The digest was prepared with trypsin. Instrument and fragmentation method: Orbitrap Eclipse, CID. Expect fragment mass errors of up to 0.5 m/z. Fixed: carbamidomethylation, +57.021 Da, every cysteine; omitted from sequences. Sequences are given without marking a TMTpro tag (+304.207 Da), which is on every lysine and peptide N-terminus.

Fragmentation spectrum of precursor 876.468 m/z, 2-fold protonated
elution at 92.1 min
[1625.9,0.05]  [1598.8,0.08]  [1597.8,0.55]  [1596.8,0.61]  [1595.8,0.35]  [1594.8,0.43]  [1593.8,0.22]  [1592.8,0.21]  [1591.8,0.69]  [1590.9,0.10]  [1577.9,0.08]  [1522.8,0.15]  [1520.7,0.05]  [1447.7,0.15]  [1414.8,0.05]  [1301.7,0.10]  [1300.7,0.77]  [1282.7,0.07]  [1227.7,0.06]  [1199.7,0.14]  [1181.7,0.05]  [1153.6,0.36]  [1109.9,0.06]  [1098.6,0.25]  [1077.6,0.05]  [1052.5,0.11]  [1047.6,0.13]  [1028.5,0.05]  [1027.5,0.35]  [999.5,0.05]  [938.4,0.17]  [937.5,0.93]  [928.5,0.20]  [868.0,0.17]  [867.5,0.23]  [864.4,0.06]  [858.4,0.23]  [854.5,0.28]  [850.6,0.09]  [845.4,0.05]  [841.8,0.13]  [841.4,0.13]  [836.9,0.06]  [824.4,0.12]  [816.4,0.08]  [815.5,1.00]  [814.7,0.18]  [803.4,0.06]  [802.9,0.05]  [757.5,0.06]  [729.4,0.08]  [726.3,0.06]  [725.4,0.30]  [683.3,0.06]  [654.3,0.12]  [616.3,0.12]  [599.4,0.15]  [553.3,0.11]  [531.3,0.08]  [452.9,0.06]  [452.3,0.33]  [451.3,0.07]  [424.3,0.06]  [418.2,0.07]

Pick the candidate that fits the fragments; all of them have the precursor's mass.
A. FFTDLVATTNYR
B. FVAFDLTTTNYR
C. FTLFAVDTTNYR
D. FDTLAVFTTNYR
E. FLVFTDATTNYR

Chosen: A (FFTDLVATTNYR).

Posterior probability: 0.99
Peak identities:
424.3 → a1
452.3 → y3 or b1
553.3 → y4
599.4 → b2
654.3 → y5
683.3 → b3-17
725.4 → y6
726.3 → y6 M+1
815.5 → b4
816.4 → b4 M+1
824.4 → y7
867.5 → precursor-18^2
928.5 → b5
937.5 → y8
938.4 → y8 M+1
999.5 → a6
1027.5 → b6
1028.5 → b6 M+1
1052.5 → y9
1098.6 → b7
1153.6 → y10
1181.7 → b8-18
1199.7 → b8
1300.7 → y11
1301.7 → y11 M+1
1414.8 → b10
1577.9 → b11